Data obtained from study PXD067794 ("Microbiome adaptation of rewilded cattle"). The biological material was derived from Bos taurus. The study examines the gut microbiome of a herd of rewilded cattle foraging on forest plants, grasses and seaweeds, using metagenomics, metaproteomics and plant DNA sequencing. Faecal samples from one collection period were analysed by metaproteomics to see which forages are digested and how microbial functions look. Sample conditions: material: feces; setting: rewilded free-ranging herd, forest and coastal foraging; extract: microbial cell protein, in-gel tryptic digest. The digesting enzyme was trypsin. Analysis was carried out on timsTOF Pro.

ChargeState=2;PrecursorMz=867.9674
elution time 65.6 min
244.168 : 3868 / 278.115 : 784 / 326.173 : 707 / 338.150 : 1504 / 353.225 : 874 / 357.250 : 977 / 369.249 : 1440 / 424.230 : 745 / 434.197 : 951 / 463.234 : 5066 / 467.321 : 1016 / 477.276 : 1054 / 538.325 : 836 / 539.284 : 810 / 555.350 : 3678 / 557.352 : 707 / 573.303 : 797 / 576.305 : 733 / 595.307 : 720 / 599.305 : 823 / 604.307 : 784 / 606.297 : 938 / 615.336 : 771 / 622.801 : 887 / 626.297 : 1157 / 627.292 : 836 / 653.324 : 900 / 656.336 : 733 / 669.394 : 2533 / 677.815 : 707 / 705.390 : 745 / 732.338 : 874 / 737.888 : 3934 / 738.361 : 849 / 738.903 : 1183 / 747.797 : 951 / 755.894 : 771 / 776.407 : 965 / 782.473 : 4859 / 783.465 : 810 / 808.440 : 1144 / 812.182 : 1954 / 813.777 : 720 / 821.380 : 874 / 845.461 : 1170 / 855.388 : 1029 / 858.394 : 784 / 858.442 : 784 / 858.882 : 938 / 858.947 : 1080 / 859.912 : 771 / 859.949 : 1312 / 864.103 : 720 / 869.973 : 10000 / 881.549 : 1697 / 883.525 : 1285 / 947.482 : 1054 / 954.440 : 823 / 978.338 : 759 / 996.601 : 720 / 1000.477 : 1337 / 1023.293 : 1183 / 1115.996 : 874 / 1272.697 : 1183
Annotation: y2 at 244.168, y3 at 357.250, y5 at 555.350, y6 at 669.394, y7 at 782.473, y8 at 881.549, y11 at 1272.697, y12(2+) at 737.888, b3 at 463.234, b4 at 626.297, y5-NH3 at 538.325
Leading candidate: FLW[Oxidation]YNNVINPTLPK
Match confidence: high, 90%
Mods: oxidation on W3
Molecular formula: C84H123N19O21
Mass error: +3.5 ppm
Intensity explained: 34%
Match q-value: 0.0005
Precursor neutral mass: 1733.920 Da